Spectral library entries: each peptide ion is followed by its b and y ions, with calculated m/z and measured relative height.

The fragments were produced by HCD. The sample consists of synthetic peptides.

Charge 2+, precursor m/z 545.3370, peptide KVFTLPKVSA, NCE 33
Masse 177.087 Int. 27 = y2, Masse 228.171 Int. 17 = b2, Masse 276.155 Int. 3 = y3, Masse 375.239 Int. 7 = b3, Masse 404.250 Int. 7 = y4,
Masse 457.297 Int. 13 = b8(2+), Masse 476.287 Int. 7 = b4, Masse 501.303 Int. 100 = y5, Masse 589.371 Int. 33 = b5, Masse 614.387 Int. 17 = y6,
Masse 686.424 Int. 33 = b6, Masse 715.435 Int. 10 = y7, Masse 814.519 Int. 10 = b7, Masse 862.503 Int. 43 = y8, Masse 913.587 Int. 10 = b8,
Masse 961.572 Int. 13 = y9

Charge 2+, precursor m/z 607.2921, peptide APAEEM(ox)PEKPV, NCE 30
Masse 118.086 Int. 4 = y1, Masse 169.097 Int. 26 = b2, Masse 215.139 Int. 100 = y2, Masse 240.134 Int. 10 = b3, Masse 343.234 Int. 8 = y3,
Masse 369.177 Int. 4 = b4, Masse 498.219 Int. 5 = b5, Masse 569.329 Int. 14 = y5, Masse 571.774 Int. 28 = y10(2+), Masse 645.255 Int. 17 = b6,
Masse 716.365 Int. 6 = y6, Masse 845.407 Int. 8 = y7, Masse 871.350 Int. 6 = b8, Masse 974.450 Int. 6 = y8, Masse 999.445 Int. 12 = b9,
Masse 1045.487 Int. 11 = y9

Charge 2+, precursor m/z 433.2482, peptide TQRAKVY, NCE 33
Masse 182.081 Int. 53 = y1, Masse 230.114 Int. 10 = b2, Masse 281.150 Int. 15 = y2, Masse 293.177 Int. 18 = b5(2+), Masse 342.711 Int. 68 = b6(2+),
Masse 382.724 Int. 3 = y6(2+), Masse 386.215 Int. 13 = b3, Masse 457.252 Int. 9 = b4, Masse 585.347 Int. 100 = b5, Masse 636.383 Int. 9 = y5,
Masse 684.415 Int. 29 = b6, Masse 764.441 Int. 6 = y6

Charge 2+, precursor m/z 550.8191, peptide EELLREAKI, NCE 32
Masse 132.102 Int. 38 = y1, Masse 259.092 Int. 90 = b2, Masse 260.197 Int. 47 = y2, Masse 331.234 Int. 19 = y3, Masse 365.235 Int. 6 = y6(2+),
Masse 372.177 Int. 16 = b3, Masse 421.777 Int. 16 = y7(2+), Masse 460.277 Int. 7 = y4, Masse 485.272 Int. 100 = b8(2+), Masse 486.298 Int. 22 = y8(2+),
Masse 616.378 Int. 43 = y5, Masse 641.362 Int. 18 = b5, Masse 729.462 Int. 65 = y6, Masse 770.404 Int. 40 = b6, Masse 841.441 Int. 96 = b7,
Masse 969.536 Int. 72 = b8, Masse 971.588 Int. 11 = y8

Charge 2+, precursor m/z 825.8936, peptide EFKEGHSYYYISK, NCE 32
Masse 147.113 Int. 21 = y1, Masse 234.145 Int. 100 = y2, Masse 277.118 Int. 5 = b2, Masse 347.229 Int. 30 = y3, Masse 510.292 Int. 19 = y4,
Masse 534.256 Int. 18 = b4, Masse 571.251 Int. 6 = b9(2+), Masse 591.277 Int. 4 = b5, Masse 652.783 Int. 8 = b10(2+), Masse 673.356 Int. 17 = y5,
Masse 687.838 Int. 35 = y11(2+), Masse 728.336 Int. 18 = b6, Masse 761.372 Int. 38 = y12(2+), Masse 836.419 Int. 6 = y6, Masse 923.451 Int. 28 = y7,
Masse 978.432 Int. 5 = b8, Masse 1060.510 Int. 8 = y8, Masse 1117.531 Int. 49 = y9, Masse 1141.495 Int. 22 = b9, Masse 1246.574 Int. 34 = y10,
Masse 1304.558 Int. 25 = b10, Masse 1374.669 Int. 17 = y11, Masse 1417.642 Int. 13 = b11

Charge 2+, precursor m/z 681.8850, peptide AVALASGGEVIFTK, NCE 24
Masse 147.113 Int. 6 = y1, Masse 171.113 Int. 38 = b2, Masse 242.150 Int. 100 = b3, Masse 248.160 Int. 13 = y2, Masse 355.234 Int. 45 = b4,
Masse 395.229 Int. 29 = y3, Masse 426.271 Int. 33 = b5, Masse 469.253 Int. 2 = y9(2+), Masse 504.772 Int. 6 = y10(2+), Masse 508.313 Int. 12 = y4,
Masse 513.303 Int. 11 = b6, Masse 561.314 Int. 10 = y11(2+), Masse 570.325 Int. 3 = b7, Masse 596.832 Int. 18 = y12(2+), Masse 607.381 Int. 6 = y5,
Masse 627.346 Int. 1 = b8, Masse 646.366 Int. 2 = y13(2+), Masse 736.424 Int. 3 = y6, Masse 756.389 Int. 3 = b9, Masse 793.445 Int. 14 = y7,
Masse 850.467 Int. 46 = y8, Masse 855.457 Int. 6 = b10, Masse 937.499 Int. 95 = y9, Masse 968.541 Int. 5 = b11, Masse 1008.536 Int. 92 = y10,
Masse 1115.609 Int. 2 = b12, Masse 1121.620 Int. 20 = y11, Masse 1192.657 Int. 22 = y12

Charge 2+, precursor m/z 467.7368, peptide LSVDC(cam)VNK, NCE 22
Masse 147.113 Int. 6 = y1, Masse 201.123 Int. 57 = b2, Masse 261.156 Int. 8 = y2, Masse 300.192 Int. 1 = b3, Masse 360.224 Int. 3 = y3,
Masse 367.679 Int. 18 = y6(2+), Masse 411.195 Int. 4 = y7(2+), Masse 415.219 Int. 4 = b4, Masse 520.255 Int. 12 = y4, Masse 635.282 Int. 50 = y5,
Masse 674.318 Int. 2 = b6, Masse 734.350 Int. 100 = y6, Masse 788.361 Int. 2 = b7, Masse 821.382 Int. 79 = y7

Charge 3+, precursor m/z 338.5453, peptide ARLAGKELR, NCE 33
Masse 175.119 Int. 61 = y1, Masse 228.146 Int. 44 = b2, Masse 273.174 Int. 4 = y4(2+), Masse 288.203 Int. 80 = y2, Masse 301.685 Int. 6 = y5(2+),
Masse 341.230 Int. 28 = b3, Masse 363.716 Int. 11 = b7(2+), Masse 412.267 Int. 20 = b4, Masse 417.246 Int. 100 = y3, Masse 469.288 Int. 58 = b5,
Masse 545.341 Int. 12 = y4, Masse 597.383 Int. 9 = b6, Masse 602.362 Int. 18 = y5, Masse 673.399 Int. 5 = y6

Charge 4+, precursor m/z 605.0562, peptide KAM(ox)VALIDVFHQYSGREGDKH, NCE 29
Masse 156.077 Int. 100 = y1, Masse 284.172 Int. 9 = y2, Masse 438.538 Int. 9 = y11(3+), Masse 487.560 Int. 3 = y12(3+), Masse 517.280 Int. 6 = b5,
Masse 520.583 Int. 12 = y13(3+), Masse 524.744 Int. 3 = y9(2+), Masse 558.925 Int. 3 = y14(3+), Masse 588.773 Int. 9 = y10(2+), Masse 630.364 Int. 9 = b6,
Masse 657.303 Int. 16 = y11(2+), Masse 685.368 Int. 3 = b12(2+), Masse 691.017 Int. 3 = y18(3+), Masse 712.018 Int. 19 = b19(3+), Masse 730.837 Int. 9 = y12(2+),
Masse 754.716 Int. 38 = b20(3+), Masse 780.371 Int. 3 = y13(2+), Masse 837.885 Int. 9 = y14(2+), Masse 858.475 Int. 9 = b8, Masse 894.427 Int. 6 = y15(2+),
Masse 986.487 Int. 3 = y17(2+)

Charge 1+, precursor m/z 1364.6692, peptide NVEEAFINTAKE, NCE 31
Masse 214.119 Int. 29 = b2, Masse 276.155 Int. 22 = y2, Masse 343.161 Int. 21 = b3, Masse 448.240 Int. 8 = y4, Masse 472.204 Int. 47 = b4,
Masse 543.241 Int. 100 = b5, Masse 562.283 Int. 84 = y5, Masse 675.367 Int. 52 = y6, Masse 690.309 Int. 82 = b6, Masse 803.393 Int. 34 = b7,
Masse 822.436 Int. 28 = y7, Masse 893.473 Int. 21 = y8, Masse 1018.484 Int. 8 = b9, Masse 1022.515 Int. 16 = y9, Masse 1089.521 Int. 8 = b10,
Masse 1151.558 Int. 8 = y10

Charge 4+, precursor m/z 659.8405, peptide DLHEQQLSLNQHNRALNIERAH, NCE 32
Masse 156.077 Int. 46 = y1, Masse 227.114 Int. 3 = y2, Masse 229.118 Int. 7 = b2, Masse 312.143 Int. 7 = b5(2+), Masse 313.174 Int. 4 = y5(2+),
Masse 366.177 Int. 48 = b3, Masse 370.196 Int. 4 = y6(2+), Masse 376.172 Int. 20 = b6(2+), Masse 383.215 Int. 7 = y3, Masse 398.555 Int. 1 = y10(3+),
Masse 432.714 Int. 10 = b7(2+), Masse 444.241 Int. 14 = y11(3+), Masse 476.230 Int. 15 = b8(2+), Masse 486.927 Int. 3 = y12(3+), Masse 495.220 Int. 25 = b4,
Masse 512.258 Int. 15 = y4, Masse 524.942 Int. 14 = y13(3+), Masse 532.772 Int. 1 = b9(2+), Masse 540.307 Int. 6 = y9(2+), Masse 562.636 Int. 14 = y14(3+),
Masse 571.952 Int. 8 = b14(3+), Masse 591.647 Int. 11 = y15(3+), Masse 595.631 Int. 11 = b15(3+), Masse 597.329 Int. 61 = y10(2+), Masse 623.278 Int. 25 = b5,
Masse 625.342 Int. 11 = y5, Masse 629.342 Int. 7 = y16(3+), Masse 633.326 Int. 7 = b16(3+), Masse 665.858 Int. 87 = y11(2+), Masse 671.340 Int. 8 = b17(3+),
Masse 709.035 Int. 27 = b18(3+), Masse 714.714 Int. 4 = y18(3+), Masse 722.352 Int. 7 = b12(2+), Masse 729.887 Int. 44 = y12(2+), Masse 739.385 Int. 21 = y6,
Masse 751.337 Int. 54 = b6, Masse 752.049 Int. 14 = b19(3+), Masse 757.728 Int. 24 = y19(3+), Masse 786.909 Int. 100 = y13(2+), Masse 803.415 Int. 18 = y20(3+),
Masse 804.083 Int. 17 = b20(3+), Masse 843.451 Int. 49 = y14(2+), Masse 852.469 Int. 4 = y7, Masse 864.421 Int. 17 = b7, Masse 886.967 Int. 76 = y15(2+),
Masse 892.943 Int. 4 = b15(2+), Masse 943.509 Int. 18 = y16(2+), Masse 951.453 Int. 17 = b8, Masse 1006.506 Int. 3 = b17(2+), Masse 1007.538 Int. 10 = y17(2+),
Masse 1178.580 Int. 3 = b10